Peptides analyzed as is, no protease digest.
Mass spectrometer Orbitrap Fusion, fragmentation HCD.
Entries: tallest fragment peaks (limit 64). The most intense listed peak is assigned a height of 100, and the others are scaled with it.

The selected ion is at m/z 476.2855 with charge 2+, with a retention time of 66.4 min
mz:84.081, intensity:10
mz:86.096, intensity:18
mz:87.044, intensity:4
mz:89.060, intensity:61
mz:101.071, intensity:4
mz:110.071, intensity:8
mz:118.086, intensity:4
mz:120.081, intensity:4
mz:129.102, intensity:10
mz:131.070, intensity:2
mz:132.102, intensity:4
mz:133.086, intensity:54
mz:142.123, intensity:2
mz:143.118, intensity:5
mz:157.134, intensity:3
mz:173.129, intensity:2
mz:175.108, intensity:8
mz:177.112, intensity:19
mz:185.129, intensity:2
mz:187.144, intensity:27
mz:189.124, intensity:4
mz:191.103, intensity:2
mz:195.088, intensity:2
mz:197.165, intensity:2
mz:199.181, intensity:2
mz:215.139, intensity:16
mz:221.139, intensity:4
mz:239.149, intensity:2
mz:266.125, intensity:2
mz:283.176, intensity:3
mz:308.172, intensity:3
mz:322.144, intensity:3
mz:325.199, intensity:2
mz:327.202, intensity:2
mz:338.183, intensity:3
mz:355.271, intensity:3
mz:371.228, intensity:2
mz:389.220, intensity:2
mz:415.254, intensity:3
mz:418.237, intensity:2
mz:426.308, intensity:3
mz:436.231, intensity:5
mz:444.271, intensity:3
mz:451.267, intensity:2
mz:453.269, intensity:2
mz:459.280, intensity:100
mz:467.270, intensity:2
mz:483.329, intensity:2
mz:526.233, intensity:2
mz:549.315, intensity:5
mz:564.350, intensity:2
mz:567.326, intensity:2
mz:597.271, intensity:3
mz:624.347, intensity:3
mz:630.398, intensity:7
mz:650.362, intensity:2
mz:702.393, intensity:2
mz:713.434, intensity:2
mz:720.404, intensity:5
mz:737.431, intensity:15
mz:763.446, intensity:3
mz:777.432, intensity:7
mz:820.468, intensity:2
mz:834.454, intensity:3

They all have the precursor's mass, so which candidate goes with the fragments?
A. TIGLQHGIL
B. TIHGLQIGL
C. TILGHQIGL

(C)

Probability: 0.99
Ions assigned: imm(L/I) = 86.096, imm(Q) = 101.071, imm(H) = 110.071, y1 = 132.102, a2 = 187.144, y2 = 189.124, b2 = 215.139, int LGH = 308.172, int LGHQ = 436.231, y5 = 567.326, y6 = 624.347, b6 = 650.362, y7-NH3 = 720.404, y7 = 737.431, b7 = 763.446, b8 = 820.468
Probable co-eluting peptide: KLLAGFM[+15.9949]GV, 2+, precursor 476.27. Ions: y1 = 118.086, y2 = 175.108, y3 = 322.144, b3 = 355.271, b4 = 426.308, b5 = 483.329, y5 = 526.233, y6 = 597.271, b6 = 630.398, b7 = 777.432, b8 = 834.454